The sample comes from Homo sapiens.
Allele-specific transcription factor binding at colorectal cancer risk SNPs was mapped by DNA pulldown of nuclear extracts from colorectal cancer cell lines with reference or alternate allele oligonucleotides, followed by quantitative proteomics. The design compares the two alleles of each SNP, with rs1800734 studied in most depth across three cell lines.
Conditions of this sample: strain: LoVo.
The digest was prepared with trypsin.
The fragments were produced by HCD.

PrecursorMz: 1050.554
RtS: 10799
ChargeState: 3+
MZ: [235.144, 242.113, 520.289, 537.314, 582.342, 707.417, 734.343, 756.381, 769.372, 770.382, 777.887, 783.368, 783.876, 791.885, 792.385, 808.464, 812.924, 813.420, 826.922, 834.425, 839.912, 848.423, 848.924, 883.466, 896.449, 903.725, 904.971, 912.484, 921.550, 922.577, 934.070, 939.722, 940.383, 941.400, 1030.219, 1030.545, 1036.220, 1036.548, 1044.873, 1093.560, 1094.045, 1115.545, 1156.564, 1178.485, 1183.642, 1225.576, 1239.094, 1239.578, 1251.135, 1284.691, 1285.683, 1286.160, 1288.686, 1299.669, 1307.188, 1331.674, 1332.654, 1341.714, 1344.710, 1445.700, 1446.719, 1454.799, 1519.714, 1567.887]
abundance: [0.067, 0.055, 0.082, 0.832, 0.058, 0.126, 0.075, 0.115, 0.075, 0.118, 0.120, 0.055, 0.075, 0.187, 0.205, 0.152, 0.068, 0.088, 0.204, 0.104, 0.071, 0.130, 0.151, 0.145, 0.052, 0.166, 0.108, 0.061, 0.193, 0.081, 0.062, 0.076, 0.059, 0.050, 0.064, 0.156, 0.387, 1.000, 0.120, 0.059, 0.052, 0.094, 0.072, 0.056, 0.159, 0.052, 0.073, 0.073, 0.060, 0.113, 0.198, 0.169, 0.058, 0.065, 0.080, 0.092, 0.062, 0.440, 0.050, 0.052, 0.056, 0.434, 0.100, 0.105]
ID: [Carbamyl]-VYEGERPLTKDNHLLGTFDLTGIPPAPR (fairly high)
Chemical formula: C141H221N39O43
Explained intensity: 45%
Bond coverage: 11 of 27
Taxon: Homo sapiens
Neutral mass: 3148.640 Da
Order not shown by the fragments: V1-D11, F18-D19, G22-I23, P24-R28
Ions assigned: 520.29 is y5-NH3, 537.31 is y5, 707.42 is y7, 783.37 is b13-NH3++, 783.88 is b13-NH3++ 13C, 791.89 is b13++, 792.39 is b13++ 13C, 808.46 is y8, 839.91 is b14-NH3++, 848.42 is b14++, 848.92 is b14++ 13C, 896.45 is b15-NH3++, 904.97 is b15++, 921.55 is y9, 1044.87 is precursor-NH3+++, 1183.64 is y11, 1284.69 is y12, 1331.67 is b11, 1341.71 is y13, 1445.70 is b12, 1454.80 is y14, 1567.89 is y15